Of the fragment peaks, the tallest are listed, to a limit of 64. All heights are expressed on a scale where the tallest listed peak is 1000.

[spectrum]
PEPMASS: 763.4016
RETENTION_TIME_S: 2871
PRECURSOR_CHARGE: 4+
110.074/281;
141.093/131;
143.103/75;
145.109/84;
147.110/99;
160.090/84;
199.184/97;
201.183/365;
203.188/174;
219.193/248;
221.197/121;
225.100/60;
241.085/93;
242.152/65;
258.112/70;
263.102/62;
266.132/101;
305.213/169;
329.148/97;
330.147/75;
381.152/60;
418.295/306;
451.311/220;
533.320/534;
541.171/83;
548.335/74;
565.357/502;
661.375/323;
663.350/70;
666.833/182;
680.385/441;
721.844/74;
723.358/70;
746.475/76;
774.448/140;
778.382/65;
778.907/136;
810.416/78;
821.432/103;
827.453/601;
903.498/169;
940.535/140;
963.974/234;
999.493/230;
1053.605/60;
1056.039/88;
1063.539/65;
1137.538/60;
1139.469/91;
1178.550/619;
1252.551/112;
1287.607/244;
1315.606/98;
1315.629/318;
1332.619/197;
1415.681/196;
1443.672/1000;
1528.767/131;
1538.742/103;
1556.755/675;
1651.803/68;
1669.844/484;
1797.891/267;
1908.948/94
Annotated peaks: H immonium at 110.07, FD internal at 263.10, tag ion at 305.21, DHQ internal at 381.15, b1+ at 418.30, y1+ at 451.31, b2+ at 533.32, y2-NH3+ at 548.34, y2+ at 565.36, b3+ at 661.38, y3-NH3+ at 663.35, y3+ at 680.39, y4-NH3+ at 810.42, y4+ at 827.45, b5+ at 903.50, y5+ at 940.54, b13++ at 963.97, b14++ at 999.49, y6+ at 1053.61, b15++ at 1056.04, b6+ at 1063.54, b7+ at 1178.55, b8+ at 1315.63, a9+ at 1415.68, b9+ at 1443.67, a10+ at 1528.77, b10-H2O+ at 1538.74, b10+ at 1556.76, b11+ at 1669.84, b12+ at 1797.89, b13-H2O+ at 1908.95
Candidate: (itraq8)-IDQLEC(cam)DHQLIQEALIFDNK(itraq8)
Confidence in the match: high
Modified residues: an iTRAQ 8-plex tag on the N-terminus, carbamidomethylation on C6 and an iTRAQ 8-plex tag on K20
Precursor error: -7.6 ppm
Share of listed intensity explained: 69%
Cleavages seen: 18 of 19
Source protein: Alpha-actinin-1 (Actn1, Q7TPR4)
Residues: 685-704
Protein's organism: Mus musculus
Order not fixed by the main ion series: L4-E5

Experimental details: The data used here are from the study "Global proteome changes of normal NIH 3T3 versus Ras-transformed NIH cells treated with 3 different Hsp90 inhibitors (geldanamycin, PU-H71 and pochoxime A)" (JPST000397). The sample derives from Mus musculus. Proteolytic enzyme: trypsin. Instrument for these spectra: TripleTOF 5600.